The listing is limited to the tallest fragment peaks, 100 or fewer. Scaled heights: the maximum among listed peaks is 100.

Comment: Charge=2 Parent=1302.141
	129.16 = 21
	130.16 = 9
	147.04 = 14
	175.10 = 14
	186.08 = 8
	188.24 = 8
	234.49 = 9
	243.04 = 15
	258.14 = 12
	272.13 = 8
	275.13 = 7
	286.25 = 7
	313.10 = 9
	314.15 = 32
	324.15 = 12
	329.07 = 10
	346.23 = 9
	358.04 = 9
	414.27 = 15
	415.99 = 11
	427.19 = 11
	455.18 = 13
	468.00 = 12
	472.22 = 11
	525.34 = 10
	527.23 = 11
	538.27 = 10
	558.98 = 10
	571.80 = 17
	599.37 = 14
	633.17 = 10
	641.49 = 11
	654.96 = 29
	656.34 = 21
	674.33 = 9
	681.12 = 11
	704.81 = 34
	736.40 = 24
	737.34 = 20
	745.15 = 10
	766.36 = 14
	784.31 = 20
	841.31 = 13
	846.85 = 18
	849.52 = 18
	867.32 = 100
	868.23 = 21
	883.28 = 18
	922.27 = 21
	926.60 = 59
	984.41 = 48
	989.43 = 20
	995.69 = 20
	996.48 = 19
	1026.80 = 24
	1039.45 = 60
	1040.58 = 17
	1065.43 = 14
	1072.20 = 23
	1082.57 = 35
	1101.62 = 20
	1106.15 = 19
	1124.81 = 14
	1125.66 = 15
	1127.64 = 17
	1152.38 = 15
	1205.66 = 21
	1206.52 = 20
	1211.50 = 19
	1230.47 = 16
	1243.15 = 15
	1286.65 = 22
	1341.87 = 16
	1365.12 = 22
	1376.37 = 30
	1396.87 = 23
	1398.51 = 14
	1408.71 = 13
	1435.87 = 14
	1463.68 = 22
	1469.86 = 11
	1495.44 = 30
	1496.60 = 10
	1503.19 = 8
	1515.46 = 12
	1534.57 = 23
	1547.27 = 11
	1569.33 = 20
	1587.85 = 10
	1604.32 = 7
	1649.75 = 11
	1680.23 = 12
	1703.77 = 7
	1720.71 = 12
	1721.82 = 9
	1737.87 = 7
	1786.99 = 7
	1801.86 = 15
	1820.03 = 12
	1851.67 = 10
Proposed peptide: LEALQTQVADASFFSQPHEQTQK - 99%
Modified residues: none
Calculated mass: 2602.2663 Da
Explained intensity: 37%
Bonds covered: 16 of 22
Precursor neutral mass: 2602.267 Da
Order taken from the database: L1-E2, Q5-T6, P17-H18, E19-T21
Annotated peaks: 147.04 [y1 +K], 275.13 [y2 +Q], 633.17 [y5 +EQT], 867.32 [y7 +PH], 995.69 [y8 +Q], 1082.57 [y9 +S], 1376.37 [y11 +FF], 1463.68 [y12 +S], 1534.57 [y13 +A], 1649.75 [y14 +D], 1720.71 [y15 +A], 1820.03 [y16 +V], 243.04 [b2 +LE], 314.15 [b3 +A], 427.19 [b4 +L], 656.34 [b6 +QT], 784.31 [b7 +Q], 883.28 [b8 +V], 129.16 [y1-H2O], 258.14 [y2-NH3], 1065.43 [y9-NH3], 1211.50 [y10-H2O], 1703.77 [y15-NH3], 1801.86 [y16-H2O], 538.27 [b5-NH3], 766.36 [b7-H2O], 286.25 [a3], 527.23 [a5], 926.60 [a9], 868.23 [y7 13C], 1721.82 [y15 13C]

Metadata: The protein sample was treated with trypsin for digestion. Mass spectrometer: Orbitrap Fusion. Fragmentation method: HCD. Fragment masses are of low resolution, good to about 0.5 m/z.